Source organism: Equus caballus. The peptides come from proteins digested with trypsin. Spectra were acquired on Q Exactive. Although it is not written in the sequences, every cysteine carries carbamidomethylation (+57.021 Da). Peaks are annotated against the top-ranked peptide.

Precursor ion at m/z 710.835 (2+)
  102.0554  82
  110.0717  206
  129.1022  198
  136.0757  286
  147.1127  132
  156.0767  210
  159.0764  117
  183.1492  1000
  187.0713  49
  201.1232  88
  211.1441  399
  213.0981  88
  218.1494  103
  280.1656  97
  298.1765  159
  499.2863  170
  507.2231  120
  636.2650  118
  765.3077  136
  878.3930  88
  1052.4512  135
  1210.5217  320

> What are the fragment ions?
- a2, 183.1492
- b2, 211.1441
- y11, 1210.5217
- y1-H2O, 129.1022
- b3, 298.1765
- y6, 765.3077
- y9, 1052.4512
- y1, 147.1127
- y4, 507.2231
- y5, 636.2650
- SA internal, 159.0764
- y2, 218.1494
- b3-H2O, 280.1656
- y2-NH3, 201.1232
- y7, 878.3930
- imm E, 102.0554

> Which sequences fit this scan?
PLSASSIEECEAK [99%]

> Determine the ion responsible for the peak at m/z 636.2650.
m/z 636.2650: y5, the last 5 residues (ECEAK), charge 1+.

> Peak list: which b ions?
b2 and b3.

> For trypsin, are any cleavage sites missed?
No.

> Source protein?
Plasminogen (PLG, A0A9L0SQ87), residues 107 to 119.